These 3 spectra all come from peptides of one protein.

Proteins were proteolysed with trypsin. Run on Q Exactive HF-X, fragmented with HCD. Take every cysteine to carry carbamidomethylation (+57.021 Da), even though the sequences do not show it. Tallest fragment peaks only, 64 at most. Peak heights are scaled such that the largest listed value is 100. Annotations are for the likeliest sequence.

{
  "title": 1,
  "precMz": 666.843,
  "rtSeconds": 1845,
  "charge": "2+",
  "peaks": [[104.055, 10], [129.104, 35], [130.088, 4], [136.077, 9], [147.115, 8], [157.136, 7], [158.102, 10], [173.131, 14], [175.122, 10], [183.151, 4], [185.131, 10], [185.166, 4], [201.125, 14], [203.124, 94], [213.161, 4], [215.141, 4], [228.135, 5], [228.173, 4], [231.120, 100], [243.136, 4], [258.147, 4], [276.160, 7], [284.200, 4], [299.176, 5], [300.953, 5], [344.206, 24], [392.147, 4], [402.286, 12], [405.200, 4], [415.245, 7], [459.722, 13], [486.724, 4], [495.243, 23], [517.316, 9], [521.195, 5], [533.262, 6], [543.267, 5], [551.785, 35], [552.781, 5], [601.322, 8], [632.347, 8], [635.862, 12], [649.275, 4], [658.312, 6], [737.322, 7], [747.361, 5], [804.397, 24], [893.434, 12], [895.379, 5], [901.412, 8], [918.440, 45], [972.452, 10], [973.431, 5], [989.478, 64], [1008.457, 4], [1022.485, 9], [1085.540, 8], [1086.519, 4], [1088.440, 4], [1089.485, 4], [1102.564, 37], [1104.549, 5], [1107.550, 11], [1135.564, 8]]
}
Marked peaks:
104.06 → Imm-M
157.14 → int. IA-CO
175.12 → y1
185.13 → int. IA
185.17 → int. VI-CO
203.12 → a2
213.16 → int. VI
228.17 → int. KV
231.12 → b2
284.20 → int. VIA
299.18 → int. IAN
344.21 → b3
402.29 → y3
415.25 → b4
459.72 → y8++
486.72 → y9-NH3++
495.24 → y9++
517.32 → y4
543.27 → y10-NH3++
551.79 → y10++
601.32 → y11++
632.35 → y5
804.40 → y7
901.41 → y8-NH3
918.44 → y8
972.45 → y9-NH3
989.48 → y9
1085.54 → y10-NH3
1102.56 → y10
Best hit: MVIANGDDDKVR (0.99)

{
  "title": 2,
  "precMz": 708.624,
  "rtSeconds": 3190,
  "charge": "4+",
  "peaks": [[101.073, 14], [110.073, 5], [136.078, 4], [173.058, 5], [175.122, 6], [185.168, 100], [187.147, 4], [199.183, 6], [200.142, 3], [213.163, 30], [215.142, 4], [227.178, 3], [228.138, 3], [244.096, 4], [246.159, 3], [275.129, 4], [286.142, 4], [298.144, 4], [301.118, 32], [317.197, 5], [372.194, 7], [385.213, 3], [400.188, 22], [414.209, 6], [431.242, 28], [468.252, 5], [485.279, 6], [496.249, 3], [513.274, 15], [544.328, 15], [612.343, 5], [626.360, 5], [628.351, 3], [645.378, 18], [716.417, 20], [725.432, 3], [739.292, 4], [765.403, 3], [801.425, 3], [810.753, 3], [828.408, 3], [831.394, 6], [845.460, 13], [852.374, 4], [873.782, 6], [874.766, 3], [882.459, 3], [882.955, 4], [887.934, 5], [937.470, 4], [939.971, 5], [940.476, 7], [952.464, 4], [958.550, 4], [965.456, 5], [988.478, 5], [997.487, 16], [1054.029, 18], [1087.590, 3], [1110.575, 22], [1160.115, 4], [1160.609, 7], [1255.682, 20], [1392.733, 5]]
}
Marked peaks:
101.07 → Imm-Q
110.07 → Imm-H
136.08 → Imm-Y
173.06 → int. GD
175.12 → y1
185.17 → a2
187.15 → int. TI-CO
199.18 → int. LI-CO
200.14 → int. QV-CO
213.16 → b2
215.14 → int. TI
227.18 → int. LI
228.14 → int. QV
244.10 → int. DQ
246.16 → y2
275.13 → int. HH
286.14 → int. IGD
298.14 → int. PAE
301.12 → int. GDQ
317.20 → y3
385.21 → b4
400.19 → int. GDQV
431.24 → y4
485.28 → a5
496.25 → b5-NH3
513.27 → b5
544.33 → y5
612.34 → b6
628.35 → y6-NH3
645.38 → y6
716.42 → y7
725.43 → b7
765.40 → y14++
845.46 → y8
873.78 → y24+++
882.46 → y16++
882.96 → y16++ iso1
937.47 → b17++
939.97 → y17++
940.48 → y17++ iso1
958.55 → y9
988.48 → y18-H2O++
997.49 → y18++
1054.03 → y19++
1087.59 → y10
1110.58 → y20++
1160.12 → y21++
1160.61 → y21++ iso1
1255.68 → y12
1392.73 → y13
Best hit: VIGDQVLIDDYAHHPAEIEATINAAR (0.99)

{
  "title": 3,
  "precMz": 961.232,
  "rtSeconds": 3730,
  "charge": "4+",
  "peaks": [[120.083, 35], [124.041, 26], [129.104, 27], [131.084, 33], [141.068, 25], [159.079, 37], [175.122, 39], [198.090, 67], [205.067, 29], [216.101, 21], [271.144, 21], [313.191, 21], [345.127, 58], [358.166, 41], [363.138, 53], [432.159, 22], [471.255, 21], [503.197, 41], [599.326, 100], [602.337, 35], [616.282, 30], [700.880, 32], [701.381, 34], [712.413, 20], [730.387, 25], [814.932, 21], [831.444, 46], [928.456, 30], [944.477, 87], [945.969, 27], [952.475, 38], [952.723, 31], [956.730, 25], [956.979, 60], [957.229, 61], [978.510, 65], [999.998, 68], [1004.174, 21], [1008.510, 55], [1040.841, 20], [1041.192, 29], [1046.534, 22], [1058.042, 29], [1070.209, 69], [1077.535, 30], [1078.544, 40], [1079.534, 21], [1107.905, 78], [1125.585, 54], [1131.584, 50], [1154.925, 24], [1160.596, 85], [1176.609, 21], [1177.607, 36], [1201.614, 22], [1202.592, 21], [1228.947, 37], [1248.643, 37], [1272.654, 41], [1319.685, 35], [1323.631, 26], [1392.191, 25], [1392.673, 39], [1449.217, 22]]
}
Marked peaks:
120.08 → Imm-F
131.08 → a2
141.07 → b2-H2O
159.08 → b2
175.12 → y1
198.09 → b3-H2O
205.07 → int. GM[+15.9949]
216.10 → b3
313.19 → int. LAQ
345.13 → b4-H2O
363.14 → b4
432.16 → b5-H2O
471.26 → y4-NH3
503.20 → b6-H2O
602.34 → y5
616.28 → b7-H2O
700.88 → y11++
701.38 → y11++ iso1
730.39 → y6
814.93 → y13++
831.44 → y7
928.46 → b10-H2O
944.48 → y16++
956.73 → parent-H2O++++
956.98 → parent-NH3++++
957.23 → parent-NH3++++ iso1
978.51 → y8
1000.00 → y17-NH3++
1008.51 → y17++
1046.53 → y27+++
1058.04 → y18++
1070.21 → y28+++
1107.91 → y29+++
1125.59 → y9
1131.58 → y30+++
1160.60 → y31+++
1201.61 → y21++
1272.65 → y10
1323.63 → y23++
1392.19 → y24++
Best hit: GTGM[+15.9949]SALAQILHDEGETVQGSDIDKFFFTQNALER (0.99)
Apparently also in the isolation window: IDELMAAVDSYIPTPER, 2+, precursor 960.49. Ions: b3 358.17, y5 599.33, y6 712.41, y9 1077.54, y10 1176.61

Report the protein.
UDP-N-acetylmuramate--L-alanine ligase (murC, A0A1D2KZZ0, Brochothrix thermosphacta).

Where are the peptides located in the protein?
GTGMSALAQILHDEGETVQGSDIDKFFFTQNALER (11-45), MVIANGDDDKVR (199-210), VIGDQVLIDDYAHHPAEIEATINAAR (303-328).

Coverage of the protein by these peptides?
Coverage: 73 of 435 residues, 17%.